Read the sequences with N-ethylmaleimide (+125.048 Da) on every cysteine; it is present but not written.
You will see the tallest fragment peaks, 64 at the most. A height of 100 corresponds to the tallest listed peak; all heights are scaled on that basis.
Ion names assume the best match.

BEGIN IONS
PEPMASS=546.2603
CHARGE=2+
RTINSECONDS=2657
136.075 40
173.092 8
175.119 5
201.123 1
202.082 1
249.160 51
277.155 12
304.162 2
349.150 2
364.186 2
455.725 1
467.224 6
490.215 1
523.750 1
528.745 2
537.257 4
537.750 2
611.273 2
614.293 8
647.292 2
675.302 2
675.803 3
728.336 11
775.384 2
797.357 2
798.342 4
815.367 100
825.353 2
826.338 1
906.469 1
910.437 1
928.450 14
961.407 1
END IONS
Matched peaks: y1 (175.119), y2 (304.162), y3 (467.224), y4 (614.293), y5 (728.336), y6 (815.367), y7 (928.450), b2 (277.155), b3 (364.186), y6-18 (797.357), y6-17 (798.342), y7-18 (910.437), y7-18^2 (455.725), a2 (249.160), precursor-18^2 (537.257), precursor-17^2 (537.750), int(LS) (201.123), int(SN) (202.082), int(SNF) (349.150), immonium Y (136.075)
Best match: YLSNFYER, probability 0.99
Mods: none | Calculated mass: 1090.5084 Da | Precursor mass error: -2.1 ppm | Intensity explained: 91% | Cleavages seen: 7 of 7 | Residues the ladder does not order: none

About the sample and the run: Organisms in this study: Yarrowia lipolytica and Rhodotorula toruloides. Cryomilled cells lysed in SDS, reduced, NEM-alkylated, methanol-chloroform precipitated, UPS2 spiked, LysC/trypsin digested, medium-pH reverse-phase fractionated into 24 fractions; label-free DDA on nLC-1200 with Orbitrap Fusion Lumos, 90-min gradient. Conditions of this sample: strain: IFO0880; material: cells; method: label-free data-dependent acquisition, Orbitrap Fusion Lumos. Digested with trypsin. Fragmentation mode: HCD.